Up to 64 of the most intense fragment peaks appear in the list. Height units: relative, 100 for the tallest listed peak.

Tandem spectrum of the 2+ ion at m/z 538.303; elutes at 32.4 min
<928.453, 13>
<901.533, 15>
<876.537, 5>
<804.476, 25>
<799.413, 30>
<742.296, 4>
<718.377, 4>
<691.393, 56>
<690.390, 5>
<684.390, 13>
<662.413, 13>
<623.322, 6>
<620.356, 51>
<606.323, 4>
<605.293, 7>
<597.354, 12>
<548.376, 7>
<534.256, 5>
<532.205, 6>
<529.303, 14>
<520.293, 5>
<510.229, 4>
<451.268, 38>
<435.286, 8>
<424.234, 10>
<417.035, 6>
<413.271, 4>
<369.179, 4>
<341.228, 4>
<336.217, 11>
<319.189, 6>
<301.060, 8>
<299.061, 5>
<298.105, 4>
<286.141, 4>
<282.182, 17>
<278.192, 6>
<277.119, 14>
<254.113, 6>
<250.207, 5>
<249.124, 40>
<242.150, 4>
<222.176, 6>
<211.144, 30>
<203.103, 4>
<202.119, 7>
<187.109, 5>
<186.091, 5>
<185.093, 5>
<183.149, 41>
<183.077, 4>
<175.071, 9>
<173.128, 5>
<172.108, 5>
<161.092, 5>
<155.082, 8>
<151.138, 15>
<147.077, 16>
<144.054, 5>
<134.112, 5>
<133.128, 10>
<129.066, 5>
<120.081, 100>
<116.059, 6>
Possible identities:
* SSPLAPVSGEK[+4.0251]	0.99
PTMs: a SILAC label on K11
Elemental formula: C46H74[2H]4N12O17
Explained intensity: 34%
Backbone bonds with an ion: 6 of 10
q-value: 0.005
Protein match: Lipase maturation factor 2 (LMF2, Q9BU23)
Position in protein: 663-673
Measured neutral mass: 1074.591 Da
Fragment matches: 133.13 = y1-H2O+, 134.11 = y1-NH3+, 147.08 = a2+, 151.14 = y1+, 175.07 = b2+, 254.11 = b3-H2O+, 282.18 = int. PLA, 319.19 = y3-H2O+, 424.23 = y4+, 451.27 = y9++, 620.36 = y6+, 691.39 = y7+, 804.48 = y8+, 901.53 = y9+

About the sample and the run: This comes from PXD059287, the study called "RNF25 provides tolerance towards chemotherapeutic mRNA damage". Biological source: Homo sapiens. The sample: strain: HAP1; material: cells; dose: 5 µM; time: 4 hours; extract: diGly (ubiquitin remnant) peptide enrichment. Protease: trypsin. The fragmentation method was HCD, and the measurements were made on Q Exactive Plus.